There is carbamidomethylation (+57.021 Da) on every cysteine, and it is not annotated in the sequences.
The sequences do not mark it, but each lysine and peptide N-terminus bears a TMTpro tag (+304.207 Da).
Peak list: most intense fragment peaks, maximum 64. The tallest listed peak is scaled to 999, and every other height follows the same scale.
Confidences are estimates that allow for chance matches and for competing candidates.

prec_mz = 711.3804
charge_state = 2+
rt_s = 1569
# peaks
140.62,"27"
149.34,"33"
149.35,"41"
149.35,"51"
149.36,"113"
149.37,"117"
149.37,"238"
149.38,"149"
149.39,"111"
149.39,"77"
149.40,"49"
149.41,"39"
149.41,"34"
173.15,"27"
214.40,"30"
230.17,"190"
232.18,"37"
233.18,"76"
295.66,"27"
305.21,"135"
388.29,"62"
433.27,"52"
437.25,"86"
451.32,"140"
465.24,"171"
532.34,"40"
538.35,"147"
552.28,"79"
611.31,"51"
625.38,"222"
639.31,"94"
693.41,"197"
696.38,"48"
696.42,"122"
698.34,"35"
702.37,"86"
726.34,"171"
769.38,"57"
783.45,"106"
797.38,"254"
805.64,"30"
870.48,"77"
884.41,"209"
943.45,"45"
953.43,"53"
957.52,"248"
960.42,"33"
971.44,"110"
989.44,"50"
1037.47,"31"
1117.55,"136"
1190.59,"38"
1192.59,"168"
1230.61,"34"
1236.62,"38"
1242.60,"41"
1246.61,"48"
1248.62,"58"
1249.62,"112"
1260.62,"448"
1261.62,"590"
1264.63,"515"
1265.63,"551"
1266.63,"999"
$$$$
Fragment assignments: 305.21 [tag ion], 437.25 [a1], 451.32 [y1], 465.24 [b1], 538.35 [y2], 552.28 [b2], 611.31 [a3], 625.38 [y3], 639.31 [b3], 696.42 [y4], 698.34 [a4], 702.37 [prec-H2O++], 726.34 [b4], 769.38 [a5], 783.45 [y5], 797.38 [b5], 870.48 [y6], 884.41 [b6], 943.45 [a7], 953.43 [b7-H2O], 957.52 [y7], 971.44 [b7]
Putative peptide: CSSSASSK
Conf.: high, 99%
Formula: C45[13C]14H102N12[15N]4O21S | Monoisotopic mass: 1420.7477 Da | Mass error: -1.0 ppm | Share of listed intensity explained: 32% | Backbone bonds with an ion: 7 of 7 | Protein match: Zinc finger and BTB domain-containing protein 1 (ZBTB1, Q9Y2K1) | Residues: 126-133 | Species: Homo sapiens | Neutral mass: 1420.746 Da | Stretches of unproven order: none

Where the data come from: Derived from Homo sapiens. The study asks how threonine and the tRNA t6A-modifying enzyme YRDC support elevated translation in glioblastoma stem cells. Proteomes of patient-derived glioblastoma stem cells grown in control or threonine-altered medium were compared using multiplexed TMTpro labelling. Conditions of this sample: strain: GSC456; material: glioblastoma stem cells; health: glioblastoma; fraction: 04. The proteins underwent trypsin digestion. MS instrument: Orbitrap Fusion Lumos | fragmentation: HCD.